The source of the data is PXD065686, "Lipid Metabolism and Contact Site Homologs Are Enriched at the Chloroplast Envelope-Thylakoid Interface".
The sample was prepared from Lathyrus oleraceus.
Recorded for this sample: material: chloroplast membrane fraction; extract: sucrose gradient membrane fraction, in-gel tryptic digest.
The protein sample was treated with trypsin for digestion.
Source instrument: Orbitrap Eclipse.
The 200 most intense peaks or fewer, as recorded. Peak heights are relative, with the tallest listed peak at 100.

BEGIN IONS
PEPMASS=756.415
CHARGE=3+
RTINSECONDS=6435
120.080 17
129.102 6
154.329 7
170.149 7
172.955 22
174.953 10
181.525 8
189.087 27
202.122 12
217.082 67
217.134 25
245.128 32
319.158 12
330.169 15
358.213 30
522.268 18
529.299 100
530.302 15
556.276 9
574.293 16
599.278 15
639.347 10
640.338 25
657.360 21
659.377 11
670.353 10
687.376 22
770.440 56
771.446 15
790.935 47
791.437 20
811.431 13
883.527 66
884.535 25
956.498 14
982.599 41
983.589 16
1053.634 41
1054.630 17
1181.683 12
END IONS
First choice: SELPFLPSNTQAVILQPLGDK, probability 0.99
Mods: none
Calculated mass: 2266.2209 Da
Share of listed intensity explained: 86%
Bond coverage: 12 of 20
Protein's organism: Pisum sativum
Observed mass: 2266.223 Da
Fragment matches:
120.080	immonium F
129.102	y1-18
189.087	a2
217.082	b2
217.134	int. PF-28
245.128	int. PF
319.158	y3
330.169	b3
358.213	int. LPF
529.299	y5
530.302	y5 iso1
556.276	b5-18
574.293	b5
599.278	int. PSNTQA
639.347	y6-18
640.338	y6-17
657.360	y6
659.377	a6
687.376	b6
770.440	y7
771.446	y7 iso1
790.935	y15^2
791.437	y15^2 iso1
883.527	y8
884.535	y8 iso1
982.599	y9
1053.634	y10
1054.630	y10 iso1
1181.683	y11